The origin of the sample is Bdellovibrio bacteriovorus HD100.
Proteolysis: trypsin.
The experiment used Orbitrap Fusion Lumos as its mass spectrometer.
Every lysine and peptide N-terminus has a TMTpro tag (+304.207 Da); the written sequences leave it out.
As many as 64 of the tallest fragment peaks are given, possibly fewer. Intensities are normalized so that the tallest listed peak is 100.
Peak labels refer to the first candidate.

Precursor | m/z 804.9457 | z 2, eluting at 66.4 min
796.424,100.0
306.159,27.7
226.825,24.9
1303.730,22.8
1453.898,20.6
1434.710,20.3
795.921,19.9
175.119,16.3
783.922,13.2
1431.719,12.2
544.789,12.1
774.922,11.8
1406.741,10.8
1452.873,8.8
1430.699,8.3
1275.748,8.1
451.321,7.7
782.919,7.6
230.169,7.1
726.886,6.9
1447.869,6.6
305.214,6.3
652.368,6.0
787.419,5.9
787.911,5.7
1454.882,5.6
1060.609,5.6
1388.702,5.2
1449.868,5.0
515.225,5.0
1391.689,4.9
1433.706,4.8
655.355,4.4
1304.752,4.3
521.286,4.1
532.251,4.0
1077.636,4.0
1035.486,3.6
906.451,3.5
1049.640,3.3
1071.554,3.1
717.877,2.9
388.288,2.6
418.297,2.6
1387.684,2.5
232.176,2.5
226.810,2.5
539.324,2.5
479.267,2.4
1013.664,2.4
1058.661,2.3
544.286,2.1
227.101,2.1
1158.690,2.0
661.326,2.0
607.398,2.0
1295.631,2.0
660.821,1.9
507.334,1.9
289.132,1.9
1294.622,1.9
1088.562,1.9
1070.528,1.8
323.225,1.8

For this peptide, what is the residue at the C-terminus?
That is arginine (R).

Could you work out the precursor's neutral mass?
Evaluating 2 × (m/z − 1.00728) gives 1607.877 Da.

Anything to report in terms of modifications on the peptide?
No modification to report.

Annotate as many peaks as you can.
y1 = 175.12 | internal PE = 227.10 | y2-NH3 = 289.13 | whole tag = 305.21 | y2 = 306.16 | b1 = 418.30 | y4-NH3 = 515.23 | y4 = 532.25 | b6^2 = 539.32 | b8^2 = 652.37 | precursor-NH3^2 = 796.42 | y7 = 906.45 | y8 = 1035.49 | a6 = 1049.64 | b6-NH3 = 1060.61 | b6 = 1077.64 | b8 = 1303.73

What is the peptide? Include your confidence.
LRENFLPEMR
ID confidence: almost certain

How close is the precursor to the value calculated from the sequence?
The theoretical m/z is 804.9462, which gives an error of -0.6 ppm.

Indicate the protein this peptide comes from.
RxLR effector protein (AZI85_05505, A0A150WIF4), residues 80 to 89; it is shared, with other genes numbering 1.

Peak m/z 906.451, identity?
m/z 906.451 is y7: the last 7 residues (NFLPEMR), charge 1+.